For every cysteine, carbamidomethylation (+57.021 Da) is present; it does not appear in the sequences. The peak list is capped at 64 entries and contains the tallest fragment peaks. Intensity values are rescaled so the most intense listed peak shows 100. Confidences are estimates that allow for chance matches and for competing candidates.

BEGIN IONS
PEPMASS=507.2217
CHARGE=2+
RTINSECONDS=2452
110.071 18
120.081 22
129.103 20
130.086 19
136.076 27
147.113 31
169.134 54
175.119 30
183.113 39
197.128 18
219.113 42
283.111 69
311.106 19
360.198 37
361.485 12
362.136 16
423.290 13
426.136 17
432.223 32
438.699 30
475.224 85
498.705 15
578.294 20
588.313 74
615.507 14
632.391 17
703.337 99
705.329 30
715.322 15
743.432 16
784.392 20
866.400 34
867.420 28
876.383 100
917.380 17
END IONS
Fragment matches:
mz,ion
136.08,Y immonium
175.12,y_1
283.11,a_2
311.11,b_2
360.20,y_3
362.14,b_3-CH4SO
426.14,b_3
475.22,y_4
498.71,precursor-NH3++
588.31,y_5
703.34,y_6
866.40,y_7
Putative peptide: M(+15.99)YDLDNAR (confidence 0.99)
Mods: oxidation on M1
Molecular formula: C41H64N12O16S
Calculated mass: 1012.4284 Da
Precursor mass error: +0.4 ppm
Backbone bonds with an ion: 6 of 7
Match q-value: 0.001
Source protein: Dipeptidyl peptidase 3 (RvY_08855-1, A0A1D1V7A5)
Residues: 222-229
Organism: Ramazzottius varieornatus
Precursor neutral mass: 1012.429 Da

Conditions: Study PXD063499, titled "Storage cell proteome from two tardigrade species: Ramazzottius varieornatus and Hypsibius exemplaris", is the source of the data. Organisms in this study: Ramazzottius varieornatus and Hypsibius exemplaris. Sample details: material: storage cells; treatment: starved 48 h. Enzymatic digestion was performed using trypsin. MS/MS on Orbitrap Exploris 480, fragmentation by HCD.